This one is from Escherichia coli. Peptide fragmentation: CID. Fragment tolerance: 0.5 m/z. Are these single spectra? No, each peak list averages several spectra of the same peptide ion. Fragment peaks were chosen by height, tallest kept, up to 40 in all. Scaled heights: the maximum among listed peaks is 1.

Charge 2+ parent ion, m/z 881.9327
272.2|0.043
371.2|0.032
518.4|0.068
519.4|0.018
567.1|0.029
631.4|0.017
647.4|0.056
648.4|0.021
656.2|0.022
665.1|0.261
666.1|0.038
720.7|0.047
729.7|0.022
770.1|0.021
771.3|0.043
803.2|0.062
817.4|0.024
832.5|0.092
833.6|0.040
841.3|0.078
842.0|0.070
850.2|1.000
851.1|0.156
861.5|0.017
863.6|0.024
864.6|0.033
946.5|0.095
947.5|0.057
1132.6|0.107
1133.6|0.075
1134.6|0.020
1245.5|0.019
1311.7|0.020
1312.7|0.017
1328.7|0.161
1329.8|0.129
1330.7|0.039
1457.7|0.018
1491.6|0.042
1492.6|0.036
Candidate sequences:
1. SAM[Oxidation]EPVWNGKEFVPR (prob. 0.99)
PTMs: oxidation on M3
Intensity explained: 47%
Bonds covered: 9 of 14
Source protein: Dihydrolipoyllysine-residue acetyltransferase component of pyruvate dehydrogenase complex (aceF, P06959)
Position in protein: 578-592
Protein's organism: Escherichia coli
Order taken from the database: S1-A2, M3-E4, P5-V6, G9-K10, P14-R15
Fragment matches:
* 272.2 = y2
* 371.2 = y3
* 518.4 = y4
* 519.4 = y4 iso1
* 567.1 = y9(2+)
* 647.4 = y5
* 648.4 = y5 iso1
* 665.1 = y11(2+)
* 803.2 = y13(2+)
* 817.4 = b7
* 832.5 = y7
* 833.6 = y7 iso1
* 946.5 = y8
* 947.5 = y8 iso1
* 1132.6 = y9
* 1133.6 = y9 iso1
* 1245.5 = b11
* 1311.7 = y11-NH3
* 1312.7 = y11-NH3 iso1
* 1328.7 = y11
* 1329.8 = y11 iso1
* 1491.6 = b13
* 1492.6 = b13 iso1